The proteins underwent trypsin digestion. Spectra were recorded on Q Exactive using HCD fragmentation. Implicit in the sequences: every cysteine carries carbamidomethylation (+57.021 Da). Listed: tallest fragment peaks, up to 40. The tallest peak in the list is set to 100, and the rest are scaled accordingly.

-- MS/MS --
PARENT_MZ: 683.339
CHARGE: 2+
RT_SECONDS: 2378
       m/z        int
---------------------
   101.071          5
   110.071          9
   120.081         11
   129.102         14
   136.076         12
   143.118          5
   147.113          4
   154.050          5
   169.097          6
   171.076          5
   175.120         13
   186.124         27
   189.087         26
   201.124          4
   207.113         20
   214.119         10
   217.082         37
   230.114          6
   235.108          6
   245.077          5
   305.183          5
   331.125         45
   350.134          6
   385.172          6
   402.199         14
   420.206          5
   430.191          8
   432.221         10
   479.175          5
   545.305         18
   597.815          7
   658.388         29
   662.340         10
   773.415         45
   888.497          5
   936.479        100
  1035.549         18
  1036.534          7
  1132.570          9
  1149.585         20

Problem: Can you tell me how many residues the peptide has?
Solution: The peptide is 11 residues long.

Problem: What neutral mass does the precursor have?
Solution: The expression (m/z − 1.00728) × 2 evaluates to 1364.663 Da.

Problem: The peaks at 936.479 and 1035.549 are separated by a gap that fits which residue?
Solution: A gap of 99.070 fits valine (V), residue mass 99.068.

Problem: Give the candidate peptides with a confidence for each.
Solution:
#1 SENVYDILQER (confident)

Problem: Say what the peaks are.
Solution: 175.12 y1 +R | 432.22 y3 +QE | 545.31 y4 +L | 658.39 y5 +I | 773.42 y6 +D | 936.48 y7 +Y | 1035.55 y8 +V | 1149.59 y9 +N | 217.08 b2 +SE | 331.13 b3 +N | 430.19 b4 +V | 1132.57 y9-NH3 | 189.09 a2 | 402.20 a4 | 186.12 int NV-CO | 214.12 int NV | 101.07 imm(Q) | 136.08 imm(Y)

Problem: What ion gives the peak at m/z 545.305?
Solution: m/z 545.305 represents y4, namely the last 4 residues (LQER), charge 1+.